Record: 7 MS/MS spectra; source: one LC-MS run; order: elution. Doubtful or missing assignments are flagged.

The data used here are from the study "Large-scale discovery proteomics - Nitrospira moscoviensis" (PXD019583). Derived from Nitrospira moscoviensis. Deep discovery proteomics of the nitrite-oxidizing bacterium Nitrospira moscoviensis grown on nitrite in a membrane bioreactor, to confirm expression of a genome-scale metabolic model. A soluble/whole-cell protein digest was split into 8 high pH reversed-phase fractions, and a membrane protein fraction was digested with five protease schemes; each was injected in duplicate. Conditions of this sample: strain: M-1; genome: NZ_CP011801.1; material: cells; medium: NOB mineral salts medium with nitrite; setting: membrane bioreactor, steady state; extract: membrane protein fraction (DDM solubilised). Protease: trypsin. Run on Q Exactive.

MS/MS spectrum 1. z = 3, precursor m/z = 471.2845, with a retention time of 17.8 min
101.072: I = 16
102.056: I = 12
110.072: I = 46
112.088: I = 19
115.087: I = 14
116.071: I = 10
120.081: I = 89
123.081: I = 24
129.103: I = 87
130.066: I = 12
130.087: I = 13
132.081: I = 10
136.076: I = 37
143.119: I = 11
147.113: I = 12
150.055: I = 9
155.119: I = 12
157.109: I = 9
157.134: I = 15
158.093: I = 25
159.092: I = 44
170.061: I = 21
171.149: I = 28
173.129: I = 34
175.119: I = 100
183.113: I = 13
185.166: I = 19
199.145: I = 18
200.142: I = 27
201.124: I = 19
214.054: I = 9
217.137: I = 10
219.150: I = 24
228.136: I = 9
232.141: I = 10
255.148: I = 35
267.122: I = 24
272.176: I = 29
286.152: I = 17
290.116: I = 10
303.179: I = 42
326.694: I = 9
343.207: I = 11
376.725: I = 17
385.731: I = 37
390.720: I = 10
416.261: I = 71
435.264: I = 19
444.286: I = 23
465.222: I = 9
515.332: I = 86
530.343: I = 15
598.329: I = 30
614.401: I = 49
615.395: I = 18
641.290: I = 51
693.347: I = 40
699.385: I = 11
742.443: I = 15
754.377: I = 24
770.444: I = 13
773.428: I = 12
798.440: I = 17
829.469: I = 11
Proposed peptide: IRK[Formyl]GDTVVVIAGR
Confidence: low
Runners-up: [Formyl]-IRKGDTVVVIAGR, low
The site of the modification is ambiguous.
Protein's organism: Nitrospira moscoviensis
Peak annotations, assuming the first:
101.072: I = 16 (?)
102.056: I = 12 (?)
110.072: I = 46 (?)
112.088: I = 19 (immonium R-NH3)
115.087: I = 14 (?)
116.071: I = 10 (?)
120.081: I = 89 (?)
123.081: I = 24 (?)
129.103: I = 87 (?)
130.066: I = 12 (?)
130.087: I = 13 (?)
132.081: I = 10 (?)
136.076: I = 37 (?)
143.119: I = 11 (?)
147.113: I = 12 (?)
150.055: I = 9 (?)
155.119: I = 12 (?)
157.109: I = 9 (y1-H2O)
157.134: I = 15 (?)
158.093: I = 25 (y1-NH3)
159.092: I = 44 (?)
170.061: I = 21 (?)
171.149: I = 28 (?)
173.129: I = 34 (?)
175.119: I = 100 (y1)
183.113: I = 13 (?)
185.166: I = 19 (?)
199.145: I = 18 (?)
200.142: I = 27 (?)
201.124: I = 19 (?)
214.054: I = 9 (?)
217.137: I = 10 (?)
219.150: I = 24 (?)
228.136: I = 9 (?)
232.141: I = 10 (y2)
255.148: I = 35 (?)
267.122: I = 24 (?)
272.176: I = 29 (?)
286.152: I = 17 (y3-NH3)
290.116: I = 10 (?)
303.179: I = 42 (y3)
326.694: I = 9 (?)
343.207: I = 11 (?)
376.725: I = 17 (?)
385.731: I = 37 (?)
390.720: I = 10 (b7-H2O^2)
416.261: I = 71 (y4)
435.264: I = 19 (?)
444.286: I = 23 (?)
465.222: I = 9 (?)
515.332: I = 86 (y5)
530.343: I = 15 (?)
598.329: I = 30 (b5)
614.401: I = 49 (y6)
615.395: I = 18 (?)
641.290: I = 51 (?)
693.347: I = 40 (?)
699.385: I = 11 (b6)
742.443: I = 15 (?)
754.377: I = 24 (?)
770.444: I = 13 (?)
773.428: I = 12 (?)
798.440: I = 17 (?)
829.469: I = 11 (?)

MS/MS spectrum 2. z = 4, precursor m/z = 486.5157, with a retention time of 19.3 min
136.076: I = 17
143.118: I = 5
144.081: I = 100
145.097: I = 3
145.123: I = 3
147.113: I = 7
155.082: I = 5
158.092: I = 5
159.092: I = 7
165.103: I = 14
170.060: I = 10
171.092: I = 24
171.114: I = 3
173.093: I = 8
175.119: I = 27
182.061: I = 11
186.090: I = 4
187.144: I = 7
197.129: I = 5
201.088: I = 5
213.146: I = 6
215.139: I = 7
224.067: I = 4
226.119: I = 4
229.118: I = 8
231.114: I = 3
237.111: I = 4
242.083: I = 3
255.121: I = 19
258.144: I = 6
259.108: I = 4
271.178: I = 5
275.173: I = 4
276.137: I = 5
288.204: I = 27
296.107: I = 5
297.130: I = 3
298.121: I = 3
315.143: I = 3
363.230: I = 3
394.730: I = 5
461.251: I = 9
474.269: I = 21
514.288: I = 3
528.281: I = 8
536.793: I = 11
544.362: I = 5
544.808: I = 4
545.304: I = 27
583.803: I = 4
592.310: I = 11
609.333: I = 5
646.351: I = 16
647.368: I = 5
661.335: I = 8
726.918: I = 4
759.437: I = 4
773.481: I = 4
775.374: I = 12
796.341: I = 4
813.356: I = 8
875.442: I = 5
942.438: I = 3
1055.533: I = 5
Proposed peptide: KLEEEARQAQITAGELR at M+1
Confidence: fairly high
Modified residues: none | Protein's organism: Nitrospira moscoviensis
Peak annotations:
136.076: I = 17 (?)
143.118: I = 5 (?)
144.081: I = 100 (?)
145.097: I = 3 (?)
145.123: I = 3 (?)
147.113: I = 7 (?)
155.082: I = 5 (?)
158.092: I = 5 (y1-NH3)
159.092: I = 7 (?)
165.103: I = 14 (?)
170.060: I = 10 (?)
171.092: I = 24 (?)
171.114: I = 3 (?)
173.093: I = 8 (?)
175.119: I = 27 (y1)
182.061: I = 11 (?)
186.090: I = 4 (?)
187.144: I = 7 (?)
197.129: I = 5 (?)
201.088: I = 5 (?)
213.146: I = 6 (?)
215.139: I = 7 (?)
224.067: I = 4 (?)
226.119: I = 4 (?)
229.118: I = 8 (?)
231.114: I = 3 (?)
237.111: I = 4 (?)
242.083: I = 3 (?)
255.121: I = 19 (?)
258.144: I = 6 (?)
259.108: I = 4 (?)
271.178: I = 5 (y2-NH3)
275.173: I = 4 (?)
276.137: I = 5 (?)
288.204: I = 27 (y2)
296.107: I = 5 (?)
297.130: I = 3 (?)
298.121: I = 3 (?)
315.143: I = 3 (?)
363.230: I = 3 (?)
394.730: I = 5 (?)
461.251: I = 9 (?)
474.269: I = 21 (y4)
514.288: I = 3 (?)
528.281: I = 8 (b9^2)
536.793: I = 11 (?)
544.362: I = 5 (?)
544.808: I = 4 (?)
545.304: I = 27 (y5)
583.803: I = 4 (b10-NH3^2)
592.310: I = 11 (b10^2)
609.333: I = 5 (?)
646.351: I = 16 (y6)
647.368: I = 5 (?)
661.335: I = 8 (?)
726.918: I = 4 (?)
759.437: I = 4 (y7)
773.481: I = 4 (?)
775.374: I = 12 (?)
796.341: I = 4 (?)
813.356: I = 8 (?)
875.442: I = 5 (?)
942.438: I = 3 (?)
1055.533: I = 5 (b9)

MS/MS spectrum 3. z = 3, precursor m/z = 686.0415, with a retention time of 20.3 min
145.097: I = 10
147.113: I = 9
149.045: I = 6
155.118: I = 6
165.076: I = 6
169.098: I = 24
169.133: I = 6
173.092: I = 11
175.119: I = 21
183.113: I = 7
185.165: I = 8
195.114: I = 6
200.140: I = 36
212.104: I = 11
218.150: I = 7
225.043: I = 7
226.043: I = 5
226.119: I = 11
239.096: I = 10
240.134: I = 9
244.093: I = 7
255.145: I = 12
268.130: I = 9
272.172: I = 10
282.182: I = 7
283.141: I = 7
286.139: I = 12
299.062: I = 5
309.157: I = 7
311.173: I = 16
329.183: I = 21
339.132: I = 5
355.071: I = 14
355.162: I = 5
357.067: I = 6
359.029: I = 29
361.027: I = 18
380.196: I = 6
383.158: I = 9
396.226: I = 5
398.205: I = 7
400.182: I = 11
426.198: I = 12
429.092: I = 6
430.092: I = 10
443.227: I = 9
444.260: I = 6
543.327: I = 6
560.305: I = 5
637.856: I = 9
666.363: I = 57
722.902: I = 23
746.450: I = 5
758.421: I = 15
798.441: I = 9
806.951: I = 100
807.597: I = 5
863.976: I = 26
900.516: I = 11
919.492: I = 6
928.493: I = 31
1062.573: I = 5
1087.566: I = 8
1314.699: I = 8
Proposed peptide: AKENPAIGGIGSNFRVTAPR at M+1
Confidence: high
Modified residues: none | Protein's organism: Nitrospira moscoviensis
Peak annotations:
145.097: I = 10 (internal-TA-CO)
147.113: I = 9 (?)
149.045: I = 6 (?)
155.118: I = 6 (?)
165.076: I = 6 (?)
169.098: I = 24 (internal-PA)
169.133: I = 6 (?)
173.092: I = 11 (internal-TA)
175.119: I = 21 (y1)
183.113: I = 7 (b2-NH3)
185.165: I = 8 (?)
195.114: I = 6 (?)
200.140: I = 36 (b2)
212.104: I = 11 (internal-NP)
218.150: I = 7 (?)
225.043: I = 7 (?)
226.043: I = 5 (?)
226.119: I = 11 (?)
239.096: I = 10 (?)
240.134: I = 9 (?)
244.093: I = 7 (internal-EN)
255.145: I = 12 (y2-NH3)
268.130: I = 9 (?)
272.172: I = 10 (y2)
282.182: I = 7 (internal-PAI)
283.141: I = 7 (internal-NPA)
286.139: I = 12 (?)
299.062: I = 5 (?)
309.157: I = 7 (?)
311.173: I = 16 (b3-H2O)
329.183: I = 21 (b3)
339.132: I = 5 (?)
355.071: I = 14 (?)
355.162: I = 5 (?)
357.067: I = 6 (?)
359.029: I = 29 (?)
361.027: I = 18 (?)
380.196: I = 6 (?)
383.158: I = 9 (?)
396.226: I = 5 (internal-NPAI)
398.205: I = 7 (?)
400.182: I = 11 (?)
426.198: I = 12 (b4-NH3)
429.092: I = 6 (?)
430.092: I = 10 (?)
443.227: I = 9 (b4)
444.260: I = 6 (y4)
543.327: I = 6 (y5)
560.305: I = 5 (?)
637.856: I = 9 (y12^2)
666.363: I = 57 (y13^2)
722.902: I = 23 (y14^2)
746.450: I = 5 (?)
758.421: I = 15 (y15^2)
798.441: I = 9 (y16-NH3^2)
806.951: I = 100 (y16^2)
807.597: I = 5 (?)
863.976: I = 26 (y17^2)
900.516: I = 11 (?)
919.492: I = 6 (y18-H2O^2)
928.493: I = 31 (y18^2)
1062.573: I = 5 (?)
1087.566: I = 8 (y10-NH3)
1314.699: I = 8 (y13-NH3)

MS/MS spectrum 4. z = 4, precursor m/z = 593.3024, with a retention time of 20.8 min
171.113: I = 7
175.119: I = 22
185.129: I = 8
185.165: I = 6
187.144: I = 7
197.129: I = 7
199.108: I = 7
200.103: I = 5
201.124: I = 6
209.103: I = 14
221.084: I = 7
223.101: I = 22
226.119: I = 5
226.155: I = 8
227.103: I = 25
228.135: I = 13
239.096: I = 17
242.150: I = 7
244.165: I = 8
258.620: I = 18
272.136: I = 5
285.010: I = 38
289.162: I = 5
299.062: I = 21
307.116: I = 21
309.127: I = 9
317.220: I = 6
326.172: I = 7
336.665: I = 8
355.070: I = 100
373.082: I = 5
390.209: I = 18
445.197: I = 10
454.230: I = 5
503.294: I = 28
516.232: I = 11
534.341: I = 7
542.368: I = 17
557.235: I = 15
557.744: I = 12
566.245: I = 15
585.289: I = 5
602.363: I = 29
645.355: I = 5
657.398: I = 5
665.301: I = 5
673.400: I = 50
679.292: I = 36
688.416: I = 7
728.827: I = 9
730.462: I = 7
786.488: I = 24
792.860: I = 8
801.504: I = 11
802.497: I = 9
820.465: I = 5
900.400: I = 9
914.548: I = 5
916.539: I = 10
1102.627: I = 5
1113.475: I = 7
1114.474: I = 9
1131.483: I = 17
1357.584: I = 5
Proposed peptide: YRQHEADSGSPEVQIAVLTNR
Confidence: high
Modified residues: none | Protein's organism: Nitrospira moscoviensis | Peptide ends: one end was not made by the enzyme
Peak annotations:
171.113: I = 7 (?)
175.119: I = 22 (y1)
185.129: I = 8 (?)
185.165: I = 6 (?)
187.144: I = 7 (?)
197.129: I = 7 (?)
199.108: I = 7 (?)
200.103: I = 5 (?)
201.124: I = 6 (?)
209.103: I = 14 (?)
221.084: I = 7 (?)
223.101: I = 22 (?)
226.119: I = 5 (?)
226.155: I = 8 (?)
227.103: I = 25 (?)
228.135: I = 13 (?)
239.096: I = 17 (?)
242.150: I = 7 (?)
244.165: I = 8 (?)
258.620: I = 18 (?)
272.136: I = 5 (y2-NH3)
285.010: I = 38 (?)
289.162: I = 5 (y2)
299.062: I = 21 (?)
307.116: I = 21 (?)
309.127: I = 9 (?)
317.220: I = 6 (?)
326.172: I = 7 (internal-PEV)
336.665: I = 8 (?)
355.070: I = 100 (?)
373.082: I = 5 (?)
390.209: I = 18 (y3)
445.197: I = 10 (?)
454.230: I = 5 (internal-PEVQ)
503.294: I = 28 (y4)
516.232: I = 11 (?)
534.341: I = 7 (?)
542.368: I = 17 (?)
557.235: I = 15 (b10-H2O^2)
557.744: I = 12 (?)
566.245: I = 15 (b10^2)
585.289: I = 5 (b4)
602.363: I = 29 (y5)
645.355: I = 5 (?)
657.398: I = 5 (?)
665.301: I = 5 (?)
673.400: I = 50 (y6)
679.292: I = 36 (b12^2)
688.416: I = 7 (?)
728.827: I = 9 (b13^2)
730.462: I = 7 (?)
786.488: I = 24 (y7)
792.860: I = 8 (b14^2)
801.504: I = 11 (?)
802.497: I = 9 (?)
820.465: I = 5 (?)
900.400: I = 9 (b7)
914.548: I = 5 (y8)
916.539: I = 10 (?)
1102.627: I = 5 (?)
1113.475: I = 7 (b10-H2O)
1114.474: I = 9 (b10-H2O M+1)
1131.483: I = 17 (b10)
1357.584: I = 5 (b12)

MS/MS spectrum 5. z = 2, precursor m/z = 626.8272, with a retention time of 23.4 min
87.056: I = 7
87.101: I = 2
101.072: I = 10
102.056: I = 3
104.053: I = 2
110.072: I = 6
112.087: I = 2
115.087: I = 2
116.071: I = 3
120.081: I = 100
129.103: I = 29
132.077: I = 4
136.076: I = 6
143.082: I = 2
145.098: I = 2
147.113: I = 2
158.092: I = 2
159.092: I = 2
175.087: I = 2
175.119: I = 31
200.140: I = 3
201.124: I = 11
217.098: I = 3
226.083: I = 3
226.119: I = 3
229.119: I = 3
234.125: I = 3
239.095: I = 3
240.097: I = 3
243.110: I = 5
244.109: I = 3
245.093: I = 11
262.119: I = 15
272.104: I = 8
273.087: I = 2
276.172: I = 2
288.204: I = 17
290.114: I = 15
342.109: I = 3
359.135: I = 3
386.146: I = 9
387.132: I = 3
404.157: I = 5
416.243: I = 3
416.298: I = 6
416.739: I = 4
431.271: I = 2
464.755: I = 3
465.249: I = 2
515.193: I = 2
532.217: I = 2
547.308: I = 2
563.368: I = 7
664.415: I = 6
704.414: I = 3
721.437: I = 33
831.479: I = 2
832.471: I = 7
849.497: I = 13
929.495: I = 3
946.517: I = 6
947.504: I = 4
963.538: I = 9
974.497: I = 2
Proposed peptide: [Formyl]-NFNQGTFKIR
Confidence: medium
Peak annotations:
87.056: I = 7 (immonium N)
87.101: I = 2 (?)
101.072: I = 10 (immonium Q)
102.056: I = 3 (?)
104.053: I = 2 (?)
110.072: I = 6 (?)
112.087: I = 2 (immonium R-NH3)
115.087: I = 2 (?)
116.071: I = 3 (?)
120.081: I = 100 (immonium F)
129.103: I = 29 (?)
132.077: I = 4 (?)
136.076: I = 6 (?)
143.082: I = 2 (?)
145.098: I = 2 (?)
147.113: I = 2 (?)
158.092: I = 2 (y1-NH3)
159.092: I = 2 (?)
175.087: I = 2 (?)
175.119: I = 31 (y1)
200.140: I = 3 (?)
201.124: I = 11 (?)
217.098: I = 3 (?)
226.083: I = 3 (?)
226.119: I = 3 (?)
229.119: I = 3 (?)
234.125: I = 3 (?)
239.095: I = 3 (?)
240.097: I = 3 (?)
243.110: I = 5 (internal-NQ)
244.109: I = 3 (?)
245.093: I = 11 (?)
262.119: I = 15 (a2)
272.104: I = 8 (b2-H2O)
273.087: I = 2 (b2-NH3)
276.172: I = 2 (internal-FK)
288.204: I = 17 (y2)
290.114: I = 15 (b2)
342.109: I = 3 (?)
359.135: I = 3 (?)
386.146: I = 9 (b3-H2O)
387.132: I = 3 (b3-NH3)
404.157: I = 5 (b3)
416.243: I = 3 (y7-H2O^2)
416.298: I = 6 (y3)
416.739: I = 4 (y7-NH3^2)
431.271: I = 2 (?)
464.755: I = 3 (?)
465.249: I = 2 (?)
515.193: I = 2 (b4-NH3)
532.217: I = 2 (b4)
547.308: I = 2 (?)
563.368: I = 7 (y4)
664.415: I = 6 (y5)
704.414: I = 3 (y6-NH3)
721.437: I = 33 (y6)
831.479: I = 2 (y7-H2O)
832.471: I = 7 (y7-NH3)
849.497: I = 13 (y7)
929.495: I = 3 (?)
946.517: I = 6 (y8-NH3)
947.504: I = 4 (?)
963.538: I = 9 (y8)
974.497: I = 2 (?)

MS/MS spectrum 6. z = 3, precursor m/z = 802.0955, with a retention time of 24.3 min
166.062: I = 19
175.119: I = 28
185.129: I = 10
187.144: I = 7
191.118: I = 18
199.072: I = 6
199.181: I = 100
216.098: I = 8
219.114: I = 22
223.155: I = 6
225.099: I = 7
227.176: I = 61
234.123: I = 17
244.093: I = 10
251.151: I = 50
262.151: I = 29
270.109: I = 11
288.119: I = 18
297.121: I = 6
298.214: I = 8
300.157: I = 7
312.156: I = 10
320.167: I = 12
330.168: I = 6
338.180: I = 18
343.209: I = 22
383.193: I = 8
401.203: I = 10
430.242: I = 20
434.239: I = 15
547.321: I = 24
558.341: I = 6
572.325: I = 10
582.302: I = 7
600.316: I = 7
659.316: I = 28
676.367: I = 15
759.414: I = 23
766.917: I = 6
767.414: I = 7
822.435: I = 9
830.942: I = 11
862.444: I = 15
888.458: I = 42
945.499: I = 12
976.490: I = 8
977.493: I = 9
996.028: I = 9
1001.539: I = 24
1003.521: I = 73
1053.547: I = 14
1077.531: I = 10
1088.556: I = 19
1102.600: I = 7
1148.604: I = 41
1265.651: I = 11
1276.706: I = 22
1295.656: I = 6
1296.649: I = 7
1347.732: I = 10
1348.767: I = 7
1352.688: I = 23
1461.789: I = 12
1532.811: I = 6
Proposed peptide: ILADTLDQANAKFLESNKSPAR at M+2
Confidence: high
Modified residues: none | Protein's organism: Nitrospira moscoviensis
Peak annotations:
166.062: I = 19 (?)
175.119: I = 28 (y1)
185.129: I = 10 (internal-LA)
187.144: I = 7 (?)
191.118: I = 18 (?)
199.072: I = 6 (?)
199.181: I = 100 (a2)
216.098: I = 8 (internal-DQ-CO)
219.114: I = 22 (?)
223.155: I = 6 (?)
225.099: I = 7 (?)
227.176: I = 61 (b2)
234.123: I = 17 (?)
244.093: I = 10 (internal-DQ)
251.151: I = 50 (?)
262.151: I = 29 (?)
270.109: I = 11 (internal-ADT-H2O)
288.119: I = 18 (internal-ADT)
297.121: I = 6 (?)
298.214: I = 8 (b3)
300.157: I = 7 (internal-LAD)
312.156: I = 10 (internal-DTL-H2O)
320.167: I = 12 (?)
330.168: I = 6 (internal-DTL)
338.180: I = 18 (?)
343.209: I = 22 (y3)
383.193: I = 8 (?)
401.203: I = 10 (internal-LADT)
430.242: I = 20 (y4)
434.239: I = 15 (?)
547.321: I = 24 (?)
558.341: I = 6 (y5)
572.325: I = 10 (?)
582.302: I = 7 (?)
600.316: I = 7 (?)
659.316: I = 28 (?)
676.367: I = 15 (?)
759.414: I = 23 (y7)
766.917: I = 6 (y14^2)
767.414: I = 7 (y14^2 M+1)
822.435: I = 9 (b15^2)
830.942: I = 11 (y15^2)
862.444: I = 15 (?)
888.458: I = 42 (y8)
945.499: I = 12 (?)
976.490: I = 8 (?)
977.493: I = 9 (?)
996.028: I = 9 (?)
1001.539: I = 24 (y9)
1003.521: I = 73 (?)
1053.547: I = 14 (?)
1077.531: I = 10 (?)
1088.556: I = 19 (y20^2)
1102.600: I = 7 (?)
1148.604: I = 41 (y10)
1265.651: I = 11 (?)
1276.706: I = 22 (y11)
1295.656: I = 6 (?)
1296.649: I = 7 (?)
1347.732: I = 10 (y12)
1348.767: I = 7 (?)
1352.688: I = 23 (?)
1461.789: I = 12 (y13)
1532.811: I = 6 (y14)

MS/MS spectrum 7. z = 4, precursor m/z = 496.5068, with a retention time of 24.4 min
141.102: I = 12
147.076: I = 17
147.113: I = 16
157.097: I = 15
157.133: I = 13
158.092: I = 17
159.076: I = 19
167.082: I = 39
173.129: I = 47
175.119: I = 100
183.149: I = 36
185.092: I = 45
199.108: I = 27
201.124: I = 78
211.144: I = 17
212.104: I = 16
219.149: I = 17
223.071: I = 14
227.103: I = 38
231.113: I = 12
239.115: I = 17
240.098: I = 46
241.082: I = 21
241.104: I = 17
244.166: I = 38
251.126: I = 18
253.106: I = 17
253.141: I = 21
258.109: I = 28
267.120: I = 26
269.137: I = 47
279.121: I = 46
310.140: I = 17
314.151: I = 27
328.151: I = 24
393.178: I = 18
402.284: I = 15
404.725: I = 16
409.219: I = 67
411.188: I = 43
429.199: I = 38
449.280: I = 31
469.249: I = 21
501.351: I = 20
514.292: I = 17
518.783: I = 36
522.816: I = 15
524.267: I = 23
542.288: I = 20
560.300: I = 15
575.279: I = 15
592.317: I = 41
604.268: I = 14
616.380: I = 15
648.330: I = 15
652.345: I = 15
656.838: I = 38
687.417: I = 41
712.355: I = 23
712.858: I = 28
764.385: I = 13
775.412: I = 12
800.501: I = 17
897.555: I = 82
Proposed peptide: PETTLQEFVERKDFSR at M+1
Confidence: high
Modified residues: none | Protein's organism: Nitrospira moscoviensis
Peak annotations:
141.102: I = 12 (?)
147.076: I = 17 (?)
147.113: I = 16 (?)
157.097: I = 15 (?)
157.133: I = 13 (?)
158.092: I = 17 (y1-NH3)
159.076: I = 19 (?)
167.082: I = 39 (?)
173.129: I = 47 (?)
175.119: I = 100 (y1)
183.149: I = 36 (?)
185.092: I = 45 (?)
199.108: I = 27 (a2)
201.124: I = 78 (?)
211.144: I = 17 (?)
212.104: I = 16 (?)
219.149: I = 17 (?)
223.071: I = 14 (?)
227.103: I = 38 (b2)
231.113: I = 12 (?)
239.115: I = 17 (?)
240.098: I = 46 (?)
241.082: I = 21 (?)
241.104: I = 17 (?)
244.166: I = 38 (?)
251.126: I = 18 (?)
253.106: I = 17 (?)
253.141: I = 21 (?)
258.109: I = 28 (?)
267.120: I = 26 (?)
269.137: I = 47 (?)
279.121: I = 46 (?)
310.140: I = 17 (b3-H2O)
314.151: I = 27 (?)
328.151: I = 24 (b3)
393.178: I = 18 (?)
402.284: I = 15 (?)
404.725: I = 16 (y6^2)
409.219: I = 67 (y3)
411.188: I = 43 (b4-H2O)
429.199: I = 38 (b4)
449.280: I = 31 (?)
469.249: I = 21 (y7^2)
501.351: I = 20 (?)
514.292: I = 17 (a5)
518.783: I = 36 (y8^2)
522.816: I = 15 (?)
524.267: I = 23 (b5-H2O)
542.288: I = 20 (b5)
560.300: I = 15 (?)
575.279: I = 15 (?)
592.317: I = 41 (y9^2)
604.268: I = 14 (?)
616.380: I = 15 (?)
648.330: I = 15 (y10-NH3^2)
652.345: I = 15 (y5)
656.838: I = 38 (y10^2)
687.417: I = 41 (?)
712.355: I = 23 (y11-NH3^2)
712.858: I = 28 (y11-NH3^2 M+1)
764.385: I = 13 (?)
775.412: I = 12 (?)
800.501: I = 17 (?)
897.555: I = 82 (?)